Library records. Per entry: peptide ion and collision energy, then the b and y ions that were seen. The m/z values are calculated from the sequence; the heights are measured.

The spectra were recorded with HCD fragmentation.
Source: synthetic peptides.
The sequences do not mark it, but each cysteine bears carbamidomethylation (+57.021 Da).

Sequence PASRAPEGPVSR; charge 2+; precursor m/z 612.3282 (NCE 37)
m/z 169.097, Int. 310 b2
m/z 175.119, Int. 600 y1
m/z 256.129, Int. 100 b3
m/z 262.151, Int. 90 y2
m/z 371.198, Int. 60 y7^2
m/z 383.696, Int. 160 b8^2
m/z 406.717, Int. 20 y8^2
m/z 412.230, Int. 420 b4
m/z 432.222, Int. 230 b9^2
m/z 458.272, Int. 80 y4
m/z 481.756, Int. 70 b10^2
m/z 483.267, Int. 170 b5
m/z 484.767, Int. 60 y9^2
m/z 515.294, Int. 980 y5
m/z 525.272, Int. 30 b11^2
m/z 528.283, Int. 120 y10^2
m/z 563.802, Int. 80 y11^2
m/z 580.320, Int. 30 b6
m/z 644.336, Int. 60 y6
m/z 709.363, Int. 580 b7
m/z 741.389, Int. 1000 y7
m/z 766.384, Int. 560 b8
m/z 812.426, Int. 670 y8
m/z 863.437, Int. 20 b9
m/z 962.505, Int. 190 b10
m/z 1049.537, Int. 140 b11

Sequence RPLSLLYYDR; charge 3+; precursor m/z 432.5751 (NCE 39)
m/z 175.119, Int. 1000 y1
m/z 254.161, Int. 90 b2
m/z 290.146, Int. 250 y2
m/z 367.245, Int. 110 b3
m/z 453.209, Int. 750 y3
m/z 454.277, Int. 720 b4
m/z 567.361, Int. 850 b5
m/z 616.273, Int. 940 y4
m/z 680.445, Int. 200 b6
m/z 729.357, Int. 170 y5

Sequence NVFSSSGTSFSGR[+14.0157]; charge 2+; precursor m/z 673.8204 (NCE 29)
m/z 189.135, Int. 20 y1
m/z 214.119, Int. 450 b2
m/z 333.188, Int. 60 y3
m/z 361.187, Int. 250 b3
m/z 448.219, Int. 20 b4
m/z 450.215, Int. 20 y9^2
m/z 480.257, Int. 80 y4
m/z 567.289, Int. 140 y5
m/z 668.336, Int. 100 y6
m/z 725.358, Int. 370 y7
m/z 812.390, Int. 380 y8
m/z 899.422, Int. 390 y9
m/z 986.454, Int. 760 y10
m/z 1133.522, Int. 1000 y11

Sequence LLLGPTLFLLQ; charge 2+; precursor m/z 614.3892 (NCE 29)
m/z 147.076, Int. 1000 y1
m/z 227.175, Int. 560 b2
m/z 260.160, Int. 520 y2
m/z 340.259, Int. 100 b3
m/z 397.281, Int. 50 b4
m/z 520.313, Int. 60 y4
m/z 595.381, Int. 150 b6
m/z 708.465, Int. 210 b7
m/z 855.534, Int. 750 b8
m/z 968.618, Int. 620 b9
m/z 1081.702, Int. 140 b10

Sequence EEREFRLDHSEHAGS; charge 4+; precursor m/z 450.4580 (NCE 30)
m/z 106.050, Int. 330 y1
m/z 163.071, Int. 240 y2
m/z 234.108, Int. 20 y3
m/z 294.125, Int. 40 y6^2
m/z 362.654, Int. 30 y7^2
m/z 371.167, Int. 60 y4
m/z 404.863, Int. 170 b9^3
m/z 415.194, Int. 80 b3
m/z 419.199, Int. 170 y11^3
m/z 424.206, Int. 220 b6^2
m/z 433.874, Int. 30 b10^3
m/z 476.888, Int. 70 b11^3
m/z 500.210, Int. 60 y5
m/z 514.247, Int. 90 y13^3
m/z 522.575, Int. 970 b12^3
m/z 538.262, Int. 920 b8^2
m/z 544.236, Int. 250 b4
m/z 546.254, Int. 110 b13^3
m/z 565.261, Int. 220 b14^3
m/z 587.242, Int. 160 y6
m/z 606.791, Int. 160 b9^2
m/z 628.294, Int. 20 y11^2
m/z 650.307, Int. 130 b10^2
m/z 692.816, Int. 20 y12^2
m/z 714.829, Int. 1000 b11^2
m/z 783.358, Int. 80 b12^2
m/z 1075.517, Int. 20 b8